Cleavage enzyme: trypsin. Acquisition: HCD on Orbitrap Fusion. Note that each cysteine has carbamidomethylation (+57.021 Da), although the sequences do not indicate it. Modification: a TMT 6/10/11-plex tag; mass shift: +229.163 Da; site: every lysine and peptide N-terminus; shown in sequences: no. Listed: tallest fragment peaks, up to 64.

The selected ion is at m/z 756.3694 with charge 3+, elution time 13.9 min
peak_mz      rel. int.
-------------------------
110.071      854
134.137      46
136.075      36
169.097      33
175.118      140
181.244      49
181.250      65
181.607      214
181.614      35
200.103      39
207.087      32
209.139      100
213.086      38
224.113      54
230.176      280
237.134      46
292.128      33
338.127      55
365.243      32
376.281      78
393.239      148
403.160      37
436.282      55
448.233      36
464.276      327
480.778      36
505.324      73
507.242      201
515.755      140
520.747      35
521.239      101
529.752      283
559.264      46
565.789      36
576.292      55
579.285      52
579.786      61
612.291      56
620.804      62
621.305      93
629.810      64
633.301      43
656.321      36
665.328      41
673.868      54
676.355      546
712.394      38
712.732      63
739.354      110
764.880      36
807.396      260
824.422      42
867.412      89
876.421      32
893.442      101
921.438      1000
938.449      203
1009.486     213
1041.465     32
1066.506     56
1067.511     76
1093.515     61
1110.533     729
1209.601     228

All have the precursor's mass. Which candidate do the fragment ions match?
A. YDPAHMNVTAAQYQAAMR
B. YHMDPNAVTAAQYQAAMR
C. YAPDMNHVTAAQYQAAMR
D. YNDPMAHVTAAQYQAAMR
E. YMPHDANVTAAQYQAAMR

Option C, YAPDMNHVTAAQYQAAMR. Ion types: b and y; matched: 16 for A, 15 for B, 19 for C, 16 for D and 15 for E.

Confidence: 0.99
What each peak is:
ion	m/z
y1	175.118
y4	448.233
y5	576.292
y6	739.354
y7	867.412
y8	938.449
y9	1009.486
y10	1110.533
y11	1209.601
b1	393.239
b2	464.276
b4	676.355
b5	807.396
b6	921.438
b7^2	529.752
b8^2	579.285
b9^2	629.810
b10^2	665.328
b12^2	764.880
y5-NH3	559.264
y10-NH3	1093.515
b7-NH3	1041.465
b7-H2O^2	520.747
b7-NH3^2	521.239
b9-H2O^2	620.804
b9-NH3^2	621.305
b10-H2O^2	656.321
a1	365.243
a2	436.282
a6	893.442
internal-AP	169.097
internal-AQ	200.103
internal-HV-CO	209.139
internal-PD	213.086
internal-HV	237.134
internal-QY	292.128
immonium H	110.071
immonium Y	136.075
b8^2 13C	579.786